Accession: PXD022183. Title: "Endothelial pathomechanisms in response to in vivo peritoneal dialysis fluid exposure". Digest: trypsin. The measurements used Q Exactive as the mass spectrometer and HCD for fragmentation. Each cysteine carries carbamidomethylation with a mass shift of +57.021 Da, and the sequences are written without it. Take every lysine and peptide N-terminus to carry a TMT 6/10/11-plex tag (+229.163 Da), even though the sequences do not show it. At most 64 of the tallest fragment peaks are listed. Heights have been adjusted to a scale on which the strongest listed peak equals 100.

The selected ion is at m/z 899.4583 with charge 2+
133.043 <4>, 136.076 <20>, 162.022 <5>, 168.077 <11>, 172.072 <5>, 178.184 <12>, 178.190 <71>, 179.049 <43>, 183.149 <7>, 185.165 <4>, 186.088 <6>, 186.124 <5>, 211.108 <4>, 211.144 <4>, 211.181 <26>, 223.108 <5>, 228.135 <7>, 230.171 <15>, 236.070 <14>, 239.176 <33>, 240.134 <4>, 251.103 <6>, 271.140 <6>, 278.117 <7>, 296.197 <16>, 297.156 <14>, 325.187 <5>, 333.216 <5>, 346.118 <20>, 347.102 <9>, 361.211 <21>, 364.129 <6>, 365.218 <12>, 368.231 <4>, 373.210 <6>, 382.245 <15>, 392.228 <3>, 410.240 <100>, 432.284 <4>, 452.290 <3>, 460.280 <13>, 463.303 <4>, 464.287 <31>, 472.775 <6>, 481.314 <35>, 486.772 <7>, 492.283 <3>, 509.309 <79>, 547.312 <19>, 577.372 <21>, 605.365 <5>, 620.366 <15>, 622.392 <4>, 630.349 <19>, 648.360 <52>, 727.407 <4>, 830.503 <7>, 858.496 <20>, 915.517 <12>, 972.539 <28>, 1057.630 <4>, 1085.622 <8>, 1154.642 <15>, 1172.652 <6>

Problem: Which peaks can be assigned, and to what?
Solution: C(cam) immonium at 133.04, Y immonium at 136.08, y1 at 179.05, int(IGG) at 228.14, whole tag at 230.17, y2 at 236.07, int(PIGG) at 325.19, a1 at 333.22, y3-H2O at 346.12, y3-NH3 at 347.10, b1 at 361.21, y3 at 364.13, a2 at 432.28, b2 at 460.28, b3 at 547.31, a4 at 620.37, b4-H2O at 630.35, b4 at 648.36, b5-H2O at 727.41, a6 at 830.50, b6 at 858.50, b7 at 915.52, b8 at 972.54, a9 at 1057.63, b9 at 1085.62, b10-H2O at 1154.64, b10 at 1172.65

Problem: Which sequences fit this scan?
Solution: MVSTPIGGLSYVQGC, confident, 99%

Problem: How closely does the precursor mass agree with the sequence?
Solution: The theoretical m/z is 899.4575, which gives an error of +0.9 ppm.